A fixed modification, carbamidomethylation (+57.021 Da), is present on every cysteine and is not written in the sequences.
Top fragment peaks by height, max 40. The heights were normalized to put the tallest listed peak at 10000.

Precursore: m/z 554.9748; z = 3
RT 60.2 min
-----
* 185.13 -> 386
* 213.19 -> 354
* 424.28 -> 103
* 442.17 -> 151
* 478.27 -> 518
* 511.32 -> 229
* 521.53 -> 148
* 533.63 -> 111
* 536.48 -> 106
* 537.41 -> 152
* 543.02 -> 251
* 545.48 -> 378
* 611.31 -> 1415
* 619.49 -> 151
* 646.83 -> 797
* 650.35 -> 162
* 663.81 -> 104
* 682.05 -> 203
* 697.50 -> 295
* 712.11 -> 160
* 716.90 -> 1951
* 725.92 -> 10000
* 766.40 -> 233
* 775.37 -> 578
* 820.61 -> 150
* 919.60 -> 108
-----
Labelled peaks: 650.35 -> y6 | 919.60 -> y9 +VAV | 611.31 -> y13^2+ | 646.83 -> y14^2+ +A | 697.50 -> y15^2+ +T | 725.92 -> y16^2+ +G | 775.37 -> y17^2+ +V | 213.19 -> b2 +IV | 545.48 -> y11-H2O^2+ | 716.90 -> y16-H2O^2+ | 766.40 -> y17-H2O^2+ | 185.13 -> a2
Candidate: IVGTAGGGMVAVTVTGHK(+8.01)
Probability correct: 0.90
Modified residues: a heavy SILAC label on K18; Elemental formula: C65[13C]6H123N19[15N]2O22S; Calculated monoisotopic mass: 1661.9014 Da; Explained intensity: 87%; Cleavages seen: 7 of 17; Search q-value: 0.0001; Taxon: Staphylococcus aureus; Observed mass: 1661.903 Da

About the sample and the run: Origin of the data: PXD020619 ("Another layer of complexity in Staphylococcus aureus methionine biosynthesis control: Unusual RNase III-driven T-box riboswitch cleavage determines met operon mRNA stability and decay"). Species sampled: Staphylococcus aureus subsp. aureus str. Newman. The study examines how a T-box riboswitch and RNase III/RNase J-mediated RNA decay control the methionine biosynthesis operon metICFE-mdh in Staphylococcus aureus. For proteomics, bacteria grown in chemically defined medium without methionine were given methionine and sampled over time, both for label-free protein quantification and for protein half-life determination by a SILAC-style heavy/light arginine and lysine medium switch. Glass-bead lysis, TCEP reduction, iodoacetamide alkylation, tryptic in-solution digest, C18 ZipTip desalting; nanoLC (20 cm C18, 180 min acetonitrile gradient) on Orbitrap Elite/Velos Pro, full scan at 60,000 resolution, top-20 CID MS/MS in ion trap. Protein cleavage by trypsin. Dissociation method: CID. The fragment scans are low resolution (about ±0.5 m/z).